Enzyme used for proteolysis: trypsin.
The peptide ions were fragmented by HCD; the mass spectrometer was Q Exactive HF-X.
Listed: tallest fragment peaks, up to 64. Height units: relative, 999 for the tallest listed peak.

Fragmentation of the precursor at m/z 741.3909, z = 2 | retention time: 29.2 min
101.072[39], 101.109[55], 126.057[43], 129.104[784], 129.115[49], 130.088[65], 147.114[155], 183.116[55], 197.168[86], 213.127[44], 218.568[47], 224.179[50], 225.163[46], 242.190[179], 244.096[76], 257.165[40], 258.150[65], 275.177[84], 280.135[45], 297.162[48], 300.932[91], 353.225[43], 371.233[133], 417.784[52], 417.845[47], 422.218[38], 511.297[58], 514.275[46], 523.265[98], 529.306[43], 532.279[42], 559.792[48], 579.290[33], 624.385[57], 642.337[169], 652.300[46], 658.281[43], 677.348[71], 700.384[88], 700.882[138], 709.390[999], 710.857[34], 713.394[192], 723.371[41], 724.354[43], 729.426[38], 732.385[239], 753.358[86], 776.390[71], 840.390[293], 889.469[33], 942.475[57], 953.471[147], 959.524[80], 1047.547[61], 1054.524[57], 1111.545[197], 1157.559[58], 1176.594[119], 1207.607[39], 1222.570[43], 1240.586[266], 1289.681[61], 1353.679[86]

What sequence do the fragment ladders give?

Precursor record: m/z 741.3909 | charge 2+ | neutral mass 1480.767 Da.

With water plus a proton (19.018) as the starting point, the y ladder from the C-terminus reads:
y1 147.114: +128.096 = K
y2 275.177: +128.063 = Q
y3 422.218: +147.041 = M(+15.99)
y4 523.265: +101.047 = T
y5 652.300: +129.035 = E
y6 753.358: +101.058 = T
y7 840.390: +87.032 = S
y8 953.471: +113.081 = L/I
y9 1054.524: +101.053 = T
y10 1111.545: +57.021 = G
y11 1240.586: +129.041 = E
y12 1353.679: +113.093 = L/I
From the last y ion to the whole peptide (MH+): 128.10 = K

Here is the b series, read from the N-terminus and starting from a proton (1.007):
b2 242.190: +241.183 = a mass that would fit K + L/I
b3 371.233: +129.043 = E
b5 529.306: +158.073 = a mass that would fit A + S, or G + T
b7 729.426: +200.120 = a mass that would fit L/I + S, or T + V
b9 959.524: +230.098 = a mass that would fit E + T, or M + V
b11 1207.607: +248.083 = a mass that would fit M(+15.99) + T
From the final b ion to the full peptide (MH+, water subtracted): 256.16 = a mass that would fit K + Q

Matched to KLEGTISTETM[Oxidation]QK, 1480.744 Da calc. Telling L from I takes more than these masses.

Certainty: 99%
Peak labels:
y1	147.114
y2	275.177
y3	422.218
y4	523.265
y5	652.300
y6	753.358
y7	840.390
y8	953.471
y9	1054.524
y10	1111.545
y11	1240.586
y12	1353.679
y12++	677.348
b2	242.190
b3	371.233
b5	529.306
b7	729.426
b9	959.524
b11	1207.607
y1-H2O	129.104
y1-NH3	130.088
y2-H2O	257.165
y2-NH3	258.150
y7-CH4SO	776.390
y8-CH4SO	889.469
y10-CH4SO	1047.547
y11-CH4SO	1176.594
y11-H2O	1222.570
y12-CH4SO	1289.681
b2-H2O	224.179
b2-NH3	225.163
b3-H2O	353.225
b5-H2O	511.297
b6-H2O	624.385
a1	101.109
precursor-CH4SO++	709.390
precursor-H2O++	732.385
imm. Q	101.072